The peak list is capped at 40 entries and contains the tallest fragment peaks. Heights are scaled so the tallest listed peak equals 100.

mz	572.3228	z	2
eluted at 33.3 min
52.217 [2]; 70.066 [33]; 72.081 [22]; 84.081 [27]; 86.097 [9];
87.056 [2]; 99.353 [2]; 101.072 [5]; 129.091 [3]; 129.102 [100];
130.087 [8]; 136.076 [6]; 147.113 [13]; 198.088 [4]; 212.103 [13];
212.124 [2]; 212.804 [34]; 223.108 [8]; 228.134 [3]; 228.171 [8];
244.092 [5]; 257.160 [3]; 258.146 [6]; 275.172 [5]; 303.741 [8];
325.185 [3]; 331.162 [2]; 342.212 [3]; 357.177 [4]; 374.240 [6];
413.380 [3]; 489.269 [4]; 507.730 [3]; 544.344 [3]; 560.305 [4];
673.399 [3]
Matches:
  VKNEIADVQK (0.99)
Chemical formula: C49H86N14O17 | Precursor error: +1.3 ppm | Explained intensity: 63% | Backbone bonds with an ion: 7 of 9 | Protein match: ATP-binding subunit ClpA (ClpA) (FTRO_0080070, A0A3F3H4L1) | Residues: 367-376
Peak labels: y1 at 147.11 | y2 at 275.17 | y3 at 374.24 | y4 at 489.27 | y5 at 560.31 | b2 at 228.17 | b3 at 342.21 | y1-H2O at 129.10 | y1-NH3 at 130.09 | y2-H2O at 257.16 | y2-NH3 at 258.15 | b3-NH3 at 325.19 | int NEI at 357.18 | imm. V at 72.08 | imm. K-NH3 at 84.08 | imm. L/I at 86.10 | imm. N at 87.06 | imm. Q at 101.07

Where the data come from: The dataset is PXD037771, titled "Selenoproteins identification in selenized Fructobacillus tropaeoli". Sample: Fructobacillus tropaeoli. Recorded for this sample: strain: CRL 2034; material: cell-free extract; medium: MRSf; time: 24 h growth; extract: size-exclusion chromatography selenium peak fraction, trypsin digest. The proteins had been digested by trypsin. Fragmentation: HCD; instrument: Q Exactive HF.